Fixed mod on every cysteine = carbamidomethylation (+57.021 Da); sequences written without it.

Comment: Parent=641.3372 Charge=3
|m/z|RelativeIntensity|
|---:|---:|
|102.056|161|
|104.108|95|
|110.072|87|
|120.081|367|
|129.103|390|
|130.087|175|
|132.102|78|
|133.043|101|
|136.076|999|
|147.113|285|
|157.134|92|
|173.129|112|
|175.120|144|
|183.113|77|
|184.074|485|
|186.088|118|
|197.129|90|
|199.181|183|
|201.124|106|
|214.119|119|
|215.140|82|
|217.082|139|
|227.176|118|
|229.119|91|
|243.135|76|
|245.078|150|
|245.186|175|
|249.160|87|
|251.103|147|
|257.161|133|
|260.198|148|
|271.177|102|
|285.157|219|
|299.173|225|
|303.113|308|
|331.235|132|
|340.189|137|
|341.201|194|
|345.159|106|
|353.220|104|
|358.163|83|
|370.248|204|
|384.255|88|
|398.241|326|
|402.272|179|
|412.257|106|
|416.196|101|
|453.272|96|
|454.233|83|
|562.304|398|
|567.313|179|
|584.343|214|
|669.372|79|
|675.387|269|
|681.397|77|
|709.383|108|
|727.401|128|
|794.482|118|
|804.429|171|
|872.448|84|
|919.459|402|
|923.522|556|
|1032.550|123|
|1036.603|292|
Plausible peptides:
- VGGAILTDYLDELCAALK, 99%
Modifications: only the fixed ones
Calculated mass: 1920.9867 Da
Precursor mass error: +1.6 ppm
Bond coverage: 13 of 17
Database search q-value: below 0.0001
Neutral mass: 1920.990 Da
Residues the ladder does not order: V1-G3, L6-D8
Interpreted peaks: 102.056 imm(E); 129.103 a2+; 130.087 y1-NH3+; 133.043 imm(C(cam)); 136.076 imm(Y); 147.113 y1+; 186.088 int. GGA; 197.129 int. LT-H2O; 199.181 int. IL-CO; 201.124 int. LD-CO; 214.119 b3+; 215.140 int. LT; 217.082 int. TD; 227.176 int. IL; 229.119 int. LD; 243.135 int. EL; 245.078 int. DE; 257.161 a4+; 260.198 y2+; 285.157 b4+; 299.173 int. GGAI; 303.113 int. CAA; 331.235 y3+; 345.159 int. LCA; 358.163 int. LDE; 370.248 a5+; 398.241 b5+; 402.272 y4+; 416.196 int. LCAA; 562.304 y5+; 675.387 y6+; 709.383 b8-H2O+; 727.401 b8+; 804.429 y7+; 872.448 b9-H2O+; 919.459 y8+; 1032.550 y9+

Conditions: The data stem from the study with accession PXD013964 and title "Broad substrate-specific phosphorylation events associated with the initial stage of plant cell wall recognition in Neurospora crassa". Sampled organism(s): Neurospora crassa. Sample conditions: strain: FGSC 2489; genotype: wild type; medium: Vogel's salts, pre-grown on 2% sucrose; treatment: D-xylose; dose: 2 mM; time: 2 minute. Digestion enzyme: trypsin. MS/MS acquired on Q Exactive.